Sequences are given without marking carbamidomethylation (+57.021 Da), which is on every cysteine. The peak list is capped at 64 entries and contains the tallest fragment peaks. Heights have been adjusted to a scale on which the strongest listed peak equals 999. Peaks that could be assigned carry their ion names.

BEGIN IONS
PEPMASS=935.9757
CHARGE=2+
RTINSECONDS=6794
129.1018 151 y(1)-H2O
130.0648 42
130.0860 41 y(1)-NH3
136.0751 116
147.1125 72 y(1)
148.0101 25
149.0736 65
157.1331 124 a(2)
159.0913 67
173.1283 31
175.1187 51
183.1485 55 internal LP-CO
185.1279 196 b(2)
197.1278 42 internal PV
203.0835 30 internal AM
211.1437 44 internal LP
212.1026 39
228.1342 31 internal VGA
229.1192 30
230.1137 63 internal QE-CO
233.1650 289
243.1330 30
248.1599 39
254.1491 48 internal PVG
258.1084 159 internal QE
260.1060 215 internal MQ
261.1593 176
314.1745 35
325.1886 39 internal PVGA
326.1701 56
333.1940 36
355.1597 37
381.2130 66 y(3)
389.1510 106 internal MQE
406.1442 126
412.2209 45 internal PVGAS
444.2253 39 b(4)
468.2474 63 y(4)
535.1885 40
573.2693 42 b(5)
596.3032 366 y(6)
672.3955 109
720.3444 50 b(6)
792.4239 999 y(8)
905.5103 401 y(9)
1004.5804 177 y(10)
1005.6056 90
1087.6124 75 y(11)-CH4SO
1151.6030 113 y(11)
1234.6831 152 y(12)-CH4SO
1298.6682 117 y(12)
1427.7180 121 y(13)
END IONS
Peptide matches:
1) LAMQEFM(ox)VLPVGASSFK	99%
PTMs: oxidation on M7
Elemental formula: C85H135N19O24S2
Theoretical neutral mass: 1869.9369 Da
Mass error: -0.0 ppm
Bond coverage: 11 of 16
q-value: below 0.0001
Measured neutral mass: 1869.937 Da
Stretches of unproven order: L1-A2, M3-Q4, P10-V11, G12-A13, S15-F16

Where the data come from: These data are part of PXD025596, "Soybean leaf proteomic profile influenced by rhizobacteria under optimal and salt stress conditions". The origin of the sample is Glycine max. Sample conditions: material: leaf; setting: growth chamber, vermiculite; time: 28 days after planting. The sample was digested using trypsin. Measurements were performed with Q Exactive HF as the instrument.